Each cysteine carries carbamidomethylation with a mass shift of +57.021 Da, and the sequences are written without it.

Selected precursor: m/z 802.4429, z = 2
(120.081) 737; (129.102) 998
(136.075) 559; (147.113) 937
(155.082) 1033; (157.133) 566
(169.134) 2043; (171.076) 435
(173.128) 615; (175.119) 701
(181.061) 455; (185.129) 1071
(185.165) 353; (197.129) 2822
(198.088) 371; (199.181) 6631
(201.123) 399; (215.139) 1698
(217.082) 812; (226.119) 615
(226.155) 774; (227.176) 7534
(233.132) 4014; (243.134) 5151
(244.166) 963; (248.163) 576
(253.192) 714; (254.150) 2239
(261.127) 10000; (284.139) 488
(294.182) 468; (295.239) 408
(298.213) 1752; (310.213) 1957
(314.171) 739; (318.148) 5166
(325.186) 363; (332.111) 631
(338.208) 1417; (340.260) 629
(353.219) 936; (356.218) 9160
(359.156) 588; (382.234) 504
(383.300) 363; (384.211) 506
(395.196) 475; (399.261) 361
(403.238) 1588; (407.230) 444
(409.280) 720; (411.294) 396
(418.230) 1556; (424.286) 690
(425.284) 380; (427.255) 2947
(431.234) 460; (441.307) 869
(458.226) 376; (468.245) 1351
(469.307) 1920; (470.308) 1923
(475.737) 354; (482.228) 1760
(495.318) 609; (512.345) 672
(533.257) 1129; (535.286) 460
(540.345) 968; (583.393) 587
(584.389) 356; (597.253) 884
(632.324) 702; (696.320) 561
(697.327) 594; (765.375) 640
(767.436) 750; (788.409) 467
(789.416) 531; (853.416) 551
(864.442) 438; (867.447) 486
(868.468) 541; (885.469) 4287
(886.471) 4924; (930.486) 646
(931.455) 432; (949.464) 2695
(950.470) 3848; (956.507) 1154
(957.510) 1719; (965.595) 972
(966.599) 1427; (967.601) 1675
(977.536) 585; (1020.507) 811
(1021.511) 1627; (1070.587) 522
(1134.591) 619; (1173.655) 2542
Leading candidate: M(ox)LGIPVIVTEQYPK
Chance of being right: 0.99
Mods: oxidation on M1 | Elemental formula: C74H122N16O21S | Theoretical neutral mass: 1602.8691 Da | Error: +1.3 ppm | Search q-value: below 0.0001 | Protein match: Isochorismatase domain-containing protein 1 (ISOC1, A0ABI7Y884) | Neutral mass: 1602.871 Da
Fragment ions:
129.102  y1-H2O
136.075  Imm-Y
147.113  y1
197.129  b2-CH4SO
226.155  y2-H2O
233.132  a2
244.166  y2
254.150  b3-CH4SO
261.127  b2
318.148  b3
403.238  a4
407.230  y3
431.234  b4
535.286  y4
765.375  y6
864.442  y7
977.536  y8
1173.655  y10
Apparently also in the isolation window: ILELLAPGVVDSM(ox)TK [z=2] - b2 227.176, y2 248.163, b3 356.218, y3 395.196, y4 482.228, y5 597.253, y6 696.320, y9 949.464, y10 1020.507

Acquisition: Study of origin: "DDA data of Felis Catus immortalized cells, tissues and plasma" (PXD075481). The sample comes from Felis catus. The sample: material: brain tissue; health: healthy. Proteolytic enzyme: trypsin. The fragmentation method was HCD, and the measurements were made on Q Exactive HF.